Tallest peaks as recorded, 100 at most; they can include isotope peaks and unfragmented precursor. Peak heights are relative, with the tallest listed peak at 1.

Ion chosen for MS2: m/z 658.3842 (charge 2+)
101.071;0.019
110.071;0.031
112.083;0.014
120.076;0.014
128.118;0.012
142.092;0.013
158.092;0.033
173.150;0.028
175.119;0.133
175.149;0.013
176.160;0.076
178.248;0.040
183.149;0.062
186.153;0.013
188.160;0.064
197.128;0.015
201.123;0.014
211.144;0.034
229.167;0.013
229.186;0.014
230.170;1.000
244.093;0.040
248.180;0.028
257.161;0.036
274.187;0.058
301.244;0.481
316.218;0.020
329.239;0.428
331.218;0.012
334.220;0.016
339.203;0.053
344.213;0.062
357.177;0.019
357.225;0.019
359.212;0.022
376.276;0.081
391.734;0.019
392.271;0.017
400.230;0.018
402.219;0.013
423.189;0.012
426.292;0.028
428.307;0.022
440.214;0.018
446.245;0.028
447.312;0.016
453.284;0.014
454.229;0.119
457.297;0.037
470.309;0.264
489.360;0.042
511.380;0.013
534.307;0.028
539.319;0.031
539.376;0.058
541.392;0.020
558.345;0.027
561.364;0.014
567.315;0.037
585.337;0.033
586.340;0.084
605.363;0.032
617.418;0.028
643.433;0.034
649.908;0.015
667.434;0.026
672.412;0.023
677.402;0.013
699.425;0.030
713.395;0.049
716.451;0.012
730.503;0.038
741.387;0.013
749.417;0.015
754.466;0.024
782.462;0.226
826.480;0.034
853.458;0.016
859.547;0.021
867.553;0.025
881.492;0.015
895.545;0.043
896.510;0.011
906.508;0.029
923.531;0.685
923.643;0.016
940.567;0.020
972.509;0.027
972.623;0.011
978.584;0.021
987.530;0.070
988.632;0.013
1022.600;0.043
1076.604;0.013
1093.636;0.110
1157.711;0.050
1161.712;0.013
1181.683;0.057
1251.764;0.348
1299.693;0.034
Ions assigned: 175.119 [y1]; 274.187 [y2]; 534.307 [y4]; 987.530 [y8]; 329.239 [b1]; 426.292 [b2]; 539.376 [b3]; 667.434 [b4]; 782.462 [b5]; 895.545 [b6]; 158.092 [y1-NH3]; 257.161 [y2-NH3]; 357.225 [y3-CH4SO]; 470.309 [y4-CH4SO]; 585.337 [y5-CH4SO]; 713.395 [y6-CH4SO]; 826.480 [y7-CH4SO]; 923.531 [y8-CH4SO]; 978.584 [b7-CH4SO]; 301.244 [a1]; 511.380 [a3]; 754.466 [a5]; 867.553 [a6]; 339.203 [int(PLQ)]; 357.177 [int(LQD)]; 454.229 [int(PLQD)]; 567.315 [int(PLQDL)]; 101.071 [Q immonium]; 230.170 [intact tag]
Putative peptide: [TMT6plex]-VPLQDLM[Oxidation]VR
Confidence in the match: 99%
Modifications: a TMT 6/10/11-plex tag on the N-terminus and oxidation on M7
Elemental formula: C55[13C]4H103N14[15N]O16S
Share of listed intensity explained: 64%
Bond coverage: 8 of 8
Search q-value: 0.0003
Taxon: Homo sapiens

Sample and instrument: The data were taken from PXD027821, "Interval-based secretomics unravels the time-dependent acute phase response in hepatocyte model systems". Sample origin: Homo sapiens. Digestion was done with trypsin. Instrument of acquisition: Q Exactive.